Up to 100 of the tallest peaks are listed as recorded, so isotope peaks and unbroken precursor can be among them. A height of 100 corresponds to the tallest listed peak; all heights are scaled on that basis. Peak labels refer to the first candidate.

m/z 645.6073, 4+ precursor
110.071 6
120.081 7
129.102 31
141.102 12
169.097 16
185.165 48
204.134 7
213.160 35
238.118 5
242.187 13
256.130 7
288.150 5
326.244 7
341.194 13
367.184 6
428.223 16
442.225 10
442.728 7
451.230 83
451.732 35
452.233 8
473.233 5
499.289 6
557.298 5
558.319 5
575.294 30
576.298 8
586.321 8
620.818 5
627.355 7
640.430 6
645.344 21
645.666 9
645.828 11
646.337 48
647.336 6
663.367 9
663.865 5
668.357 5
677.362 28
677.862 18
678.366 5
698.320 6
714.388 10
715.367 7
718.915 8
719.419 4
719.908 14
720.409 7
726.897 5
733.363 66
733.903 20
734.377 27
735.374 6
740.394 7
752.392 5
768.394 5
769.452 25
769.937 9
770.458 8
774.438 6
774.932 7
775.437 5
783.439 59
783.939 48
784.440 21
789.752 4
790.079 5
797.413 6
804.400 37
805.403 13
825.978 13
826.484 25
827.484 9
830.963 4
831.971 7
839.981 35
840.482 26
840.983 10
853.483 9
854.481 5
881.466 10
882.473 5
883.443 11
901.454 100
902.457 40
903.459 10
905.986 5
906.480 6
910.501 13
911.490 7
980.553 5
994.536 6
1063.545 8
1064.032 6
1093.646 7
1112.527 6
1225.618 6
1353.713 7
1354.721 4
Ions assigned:
- y2 +GK, 204.134
- y3 +H, 341.194
- y4 +S, 428.223
- y5 +F, 575.294
- y5^2, 288.150
- y7 +SA, 733.363
- y7^2, 367.184
- y8 +A, 804.400
- y9 +P, 901.454
- y9^2, 451.230
- y18^2, 905.986
- y20^2 +WE, 1063.545
- y22^3 +LK, 789.752
- b2 +LV, 213.160
- b3 +L, 326.244
- b6 +KWE, 769.452
- b7 +G, 826.484
- b9 +PG, 980.553
- b10 +L, 1093.646
- b13^2 +SKQ, 718.915
- b14^2 +E, 783.439
- b15^2 +I, 839.981
- y1-H2O, 129.102
- y9-H2O, 883.443
- y9-H2O^2, 442.225
- b14-H2O^2, 774.438
- b14-NH3^2, 774.932
- b15-H2O^2, 830.963
- b19-NH3^2, 994.536
- a2, 185.165
- PA-CO internal, 141.102
- PA internal, 169.097
- PAS-H2O internal, 238.118
- LK internal, 242.187
- PAS internal, 256.130
- SKQE internal, 473.233
- KQEI internal, 499.289
- Imm-H, 110.071
- Imm-F, 120.081
- y9-H2O^2+i, 442.728
- y9^2+i, 451.732
- y9^2+2i, 452.233
- y5+i, 576.298
- b13^2+i, 719.419
- b6+i, 770.458
- b14-NH3^2+i, 775.437
- b14^2+i, 783.939
- b14^2+2i, 784.440
- y22^3+i, 790.079
- y8+i, 805.403
- b7+i, 827.484
- b15^2+i, 840.482
- b15^2+2i, 840.983
- y9+i, 902.457
- y9+2i, 903.459
- y18^2+i, 906.480
Likeliest peptide: LVLKWEGPGLSKQEIPASAFSHGK (99%)
Modifications: none
Mass error: +3.6 ppm
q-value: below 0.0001
Order not shown by the fragments: L1-V2, W5-E6, P8-G9, S11-Q13, S18-A19, G23-K24

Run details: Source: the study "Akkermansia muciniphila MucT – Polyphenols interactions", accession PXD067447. Source organism: Akkermansia muciniphila ATCC BAA-835. Sample details: strain: MucT (ATCC BAA-835); material: cells; medium: basal medium; treatment: vehicle control; time: 21 h. For digestion, trypsin was used. Tandem mass spectra were obtained on Orbitrap Exploris 480 by means of HCD fragmentation.